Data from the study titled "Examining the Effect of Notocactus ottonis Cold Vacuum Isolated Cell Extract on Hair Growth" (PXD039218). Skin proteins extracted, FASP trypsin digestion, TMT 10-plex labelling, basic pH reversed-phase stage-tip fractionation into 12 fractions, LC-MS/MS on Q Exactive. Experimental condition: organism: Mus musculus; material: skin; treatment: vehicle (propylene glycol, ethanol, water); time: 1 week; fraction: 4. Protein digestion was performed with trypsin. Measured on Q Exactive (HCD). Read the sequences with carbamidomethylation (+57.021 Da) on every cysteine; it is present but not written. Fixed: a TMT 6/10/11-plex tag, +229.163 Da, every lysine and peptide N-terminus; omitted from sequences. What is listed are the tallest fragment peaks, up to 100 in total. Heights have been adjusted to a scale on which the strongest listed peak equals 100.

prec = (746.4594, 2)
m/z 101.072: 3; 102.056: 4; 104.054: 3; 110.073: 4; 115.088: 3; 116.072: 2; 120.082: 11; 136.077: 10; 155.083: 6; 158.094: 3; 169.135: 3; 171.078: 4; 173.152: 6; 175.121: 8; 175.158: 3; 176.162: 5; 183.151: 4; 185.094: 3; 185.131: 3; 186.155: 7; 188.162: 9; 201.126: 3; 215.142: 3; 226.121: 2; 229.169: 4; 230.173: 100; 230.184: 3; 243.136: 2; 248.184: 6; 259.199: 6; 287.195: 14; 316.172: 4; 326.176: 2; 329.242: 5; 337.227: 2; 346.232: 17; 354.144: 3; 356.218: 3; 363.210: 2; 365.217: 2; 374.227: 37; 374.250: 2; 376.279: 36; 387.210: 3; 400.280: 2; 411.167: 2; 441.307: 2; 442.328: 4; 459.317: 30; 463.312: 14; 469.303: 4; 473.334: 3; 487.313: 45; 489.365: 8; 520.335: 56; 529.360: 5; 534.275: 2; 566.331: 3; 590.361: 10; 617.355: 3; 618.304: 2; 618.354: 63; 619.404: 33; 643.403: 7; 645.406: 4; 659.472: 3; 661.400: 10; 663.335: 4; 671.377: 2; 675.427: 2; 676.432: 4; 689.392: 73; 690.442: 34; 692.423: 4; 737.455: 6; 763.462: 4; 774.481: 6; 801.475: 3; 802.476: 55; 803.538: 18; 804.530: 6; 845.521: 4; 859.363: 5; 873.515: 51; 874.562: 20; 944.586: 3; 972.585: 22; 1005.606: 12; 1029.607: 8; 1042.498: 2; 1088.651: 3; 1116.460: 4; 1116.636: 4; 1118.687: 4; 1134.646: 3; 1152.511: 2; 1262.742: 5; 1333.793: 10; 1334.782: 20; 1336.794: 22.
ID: GSIMALAVGSK
Match confidence: firm
Precursor error: +9.8 ppm; Bond coverage: 10 of 10; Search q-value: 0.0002; Protein: Collagen alpha-3(VI) chain (Col6a3, E9PWQ3); Residues: 574-584; Neutral mass: 1490.904 Da; Residues whose order the peaks leave open: none
What each peak is:
- 104.054: imm. M
- 185.131: internal-AL
- 201.126: internal-SI
- 230.173: whole tag
- 259.199: a_1
- 287.195: b_1
- 316.172: internal-IMA
- 346.232: a_2
- 356.218: b_2-H2O
- 374.227: b_2
- 376.279: y_1
- 387.210: internal-MALA
- 459.317: a_3
- 463.312: y_2
- 469.303: b_3-H2O
- 487.313: b_3
- 520.335: y_3
- 590.361: a_4
- 618.354: b_4
- 619.404: y_4
- 661.400: a_5
- 671.377: b_5-H2O
- 689.392: b_5
- 690.442: y_5
- 737.455: precursor-H2O++
- 774.481: a_6
- 802.476: b_6
- 845.521: a_7
- 873.515: b_7
- 874.562: y_7
- 944.586: a_8
- 972.585: b_8
- 1005.606: y_8
- 1029.607: b_9
- 1088.651: a_10
- 1116.636: b_10
- 1118.687: y_9